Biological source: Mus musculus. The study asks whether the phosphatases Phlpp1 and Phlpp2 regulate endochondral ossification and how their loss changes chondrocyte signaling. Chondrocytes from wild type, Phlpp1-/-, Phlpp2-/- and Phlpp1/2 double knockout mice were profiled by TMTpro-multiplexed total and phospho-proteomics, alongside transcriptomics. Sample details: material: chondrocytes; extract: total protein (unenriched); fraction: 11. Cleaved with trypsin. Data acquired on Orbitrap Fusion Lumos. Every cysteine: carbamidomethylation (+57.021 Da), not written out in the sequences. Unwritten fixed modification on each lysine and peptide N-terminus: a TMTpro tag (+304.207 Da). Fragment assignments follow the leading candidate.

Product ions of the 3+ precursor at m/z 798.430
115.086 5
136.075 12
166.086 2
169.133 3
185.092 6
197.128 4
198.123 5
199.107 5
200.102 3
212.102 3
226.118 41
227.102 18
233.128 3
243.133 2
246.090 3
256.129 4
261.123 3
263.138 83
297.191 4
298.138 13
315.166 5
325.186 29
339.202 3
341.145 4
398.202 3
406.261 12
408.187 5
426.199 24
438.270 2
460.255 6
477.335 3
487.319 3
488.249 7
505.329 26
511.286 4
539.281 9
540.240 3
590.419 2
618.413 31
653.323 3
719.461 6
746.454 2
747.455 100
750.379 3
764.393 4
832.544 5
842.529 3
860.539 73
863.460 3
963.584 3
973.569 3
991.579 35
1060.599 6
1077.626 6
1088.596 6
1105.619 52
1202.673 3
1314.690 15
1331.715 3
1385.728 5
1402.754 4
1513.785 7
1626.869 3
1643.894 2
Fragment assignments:
mz,ion
136.075,Imm-Y
166.086,y1
198.123,internal PQ-CO
199.107,internal PE-CO
200.102,internal AQ
212.102,internal NP
226.118,internal PQ
227.102,internal PE
233.128,internal YP-CO
243.133,internal LE
246.090,internal MN
261.123,internal YP
263.138,y2
298.138,internal PEA
325.186,internal PQV
339.202,internal QLP
341.145,internal NPE
406.261,b1
426.199,y3
438.270,internal LPQV
477.335,a2
487.319,b2-H2O
488.249,internal PQVY
505.329,b2
539.281,internal PEAQL
590.419,a3
618.413,b3
653.323,y5
719.461,a4
747.455,b4
750.379,y6
832.544,a5
842.529,b5-H2O
860.539,b5
863.460,y7
963.584,a6
973.569,b6-H2O
991.579,b6
1077.626,a7
1088.596,b7-NH3
1105.619,b7
1202.673,b8
1314.690,b9-NH3
1331.715,b9
1385.728,b10-NH3
1402.754,b10
1513.785,b11-NH3
1626.869,b12-NH3
1643.894,b12
Best match: TVLELMNPEAQLPQVYPF
Probability: 0.99
Lower-ranked matches: none close
Modified residues: only the fixed ones
Calculated mass: 2392.2673 Da
Cleavages seen: 16 of 17
Species: Mus musculus
Neutral mass: 2392.268 Da
Order taken from the database: Q14-V15